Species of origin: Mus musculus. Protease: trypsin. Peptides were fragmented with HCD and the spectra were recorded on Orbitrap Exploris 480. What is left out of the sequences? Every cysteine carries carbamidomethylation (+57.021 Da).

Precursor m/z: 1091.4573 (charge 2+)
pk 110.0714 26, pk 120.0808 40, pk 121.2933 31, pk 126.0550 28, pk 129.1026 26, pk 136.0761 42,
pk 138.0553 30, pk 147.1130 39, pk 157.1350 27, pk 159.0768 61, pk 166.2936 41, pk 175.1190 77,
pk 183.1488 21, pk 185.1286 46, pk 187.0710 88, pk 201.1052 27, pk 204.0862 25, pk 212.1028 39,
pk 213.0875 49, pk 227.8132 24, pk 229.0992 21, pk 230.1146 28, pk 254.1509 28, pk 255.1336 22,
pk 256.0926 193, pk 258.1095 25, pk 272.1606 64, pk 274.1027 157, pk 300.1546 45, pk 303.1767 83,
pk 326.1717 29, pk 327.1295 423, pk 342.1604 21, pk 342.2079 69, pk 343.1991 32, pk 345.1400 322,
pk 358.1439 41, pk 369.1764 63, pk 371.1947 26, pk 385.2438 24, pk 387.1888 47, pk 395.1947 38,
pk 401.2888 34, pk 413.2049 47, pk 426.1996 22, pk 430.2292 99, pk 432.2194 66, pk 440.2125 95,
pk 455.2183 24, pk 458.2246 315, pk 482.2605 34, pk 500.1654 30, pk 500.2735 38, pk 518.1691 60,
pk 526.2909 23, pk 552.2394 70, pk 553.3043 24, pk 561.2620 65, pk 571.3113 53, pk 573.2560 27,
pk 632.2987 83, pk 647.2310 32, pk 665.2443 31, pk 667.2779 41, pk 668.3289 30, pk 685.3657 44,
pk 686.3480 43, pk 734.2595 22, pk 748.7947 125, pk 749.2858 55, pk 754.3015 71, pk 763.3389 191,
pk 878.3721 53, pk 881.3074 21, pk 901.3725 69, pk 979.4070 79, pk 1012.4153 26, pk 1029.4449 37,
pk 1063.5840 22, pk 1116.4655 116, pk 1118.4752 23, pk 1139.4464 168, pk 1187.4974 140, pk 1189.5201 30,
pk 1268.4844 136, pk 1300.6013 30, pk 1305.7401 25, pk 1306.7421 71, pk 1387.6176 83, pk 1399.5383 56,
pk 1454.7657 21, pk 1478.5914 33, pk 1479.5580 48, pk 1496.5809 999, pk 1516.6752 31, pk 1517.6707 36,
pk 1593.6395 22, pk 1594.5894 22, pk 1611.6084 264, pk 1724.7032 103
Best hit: DASALLDPMECTDMAEEQR
Conf.: 0.99
Molecular formula: C86H140N24O36S3 | Precursor mass error: -1.1 ppm | Explained intensity: 68% | Source protein: Mini-chromosome maintenance complex-binding protein (Mcmbp, Q8R3C0) | Protein's organism: Mus musculus | Neutral mass: 2180.900 Da | Residues whose order the peaks leave open: D1-A2
Ion assignments:
| m/z | ion |
|---|---|
| 157.1350 | internal AL-CO |
| 159.0768 | a2 |
| 175.1190 | y1 |
| 185.1286 | internal AL |
| 187.0710 | b2 |
| 201.1052 | internal PM-CO |
| 212.1028 | internal ASA-H2O |
| 213.0875 | internal DP |
| 229.0992 | internal PM |
| 230.1146 | internal ASA |
| 254.1509 | internal SAL-H2O |
| 256.0926 | b3-H2O |
| 258.1095 | internal EQ |
| 272.1606 | internal SAL |
| 274.1027 | b3 |
| 303.1767 | y2 |
| 326.1717 | internal LDP |
| 327.1295 | b4-H2O |
| 343.1991 | internal ASAL |
| 345.1400 | b4 |
| 358.1439 | internal PME |
| 385.2438 | internal SALL |
| 430.2292 | a5 |
| 432.2194 | y3 |
| 440.2125 | b5-H2O |
| 458.2246 | b5 |
| 553.3043 | b6-H2O |
| 561.2620 | y4 |
| 571.3113 | b6 |
| 632.2987 | y5 |
| 668.3289 | b7-H2O |
| 748.7947 | y12++ |
| 763.3389 | y6 |
| 878.3721 | y7 |
| 979.4070 | y8 |
| 1139.4464 | y9 |
| 1268.4844 | y10 |
| 1399.5383 | y11 |
| 1479.5580 | y12-NH3 |
| 1496.5809 | y12 |
| 1594.5894 | y13-NH3 |
| 1611.6084 | y13 |
| 1724.7032 | y14 |
Likely also present: SGEEDFESLASQFSDCSSAK (2+, m/z 1090.95): y1 147.1130, b5 518.1691, b6 665.2443, y7 754.3015, y8 901.3725, y10 1116.4655, y11 1187.4974, y13 1387.6176